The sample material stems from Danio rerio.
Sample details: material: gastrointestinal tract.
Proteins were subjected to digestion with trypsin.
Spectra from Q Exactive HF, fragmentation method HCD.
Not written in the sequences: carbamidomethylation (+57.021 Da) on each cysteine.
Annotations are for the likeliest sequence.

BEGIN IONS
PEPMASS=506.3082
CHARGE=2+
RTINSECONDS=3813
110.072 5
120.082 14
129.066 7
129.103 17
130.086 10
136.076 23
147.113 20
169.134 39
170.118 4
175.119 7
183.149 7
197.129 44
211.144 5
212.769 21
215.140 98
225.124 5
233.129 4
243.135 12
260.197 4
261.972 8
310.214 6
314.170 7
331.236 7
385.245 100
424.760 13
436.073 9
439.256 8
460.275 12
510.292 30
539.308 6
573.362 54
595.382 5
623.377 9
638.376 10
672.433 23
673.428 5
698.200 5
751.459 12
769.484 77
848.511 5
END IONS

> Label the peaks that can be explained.
  147.113 y1
  260.197 y2
  331.236 y3
  460.275 y4
  573.362 y5
  672.433 y6
  769.484 y7
  385.245 y7++
  243.135 b2
  439.256 b4
  129.103 y1-H2O
  130.086 y1-NH3
  225.124 b2-H2O
  215.140 a2
  169.134 int. PV-CO
  183.149 int. IP-CO
  197.129 int. PV
  211.144 int. IP
  310.214 int. IPV
  314.170 int. LEA
  510.292 int. PVLEA
  623.377 int. PVLEAI

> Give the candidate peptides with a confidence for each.
EIPVLEAIK, 0.99

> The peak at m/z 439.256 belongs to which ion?
That's b4 at m/z 439.256, in other words the first 4 residues (EIPV), charge 1+.

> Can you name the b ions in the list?
b2 and b4.

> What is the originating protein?
Fibronectin type-III domain-containing protein (LOC110437898, A0AB32TFN5), residues 920 to 928; it is shared, with other genes numbering 1.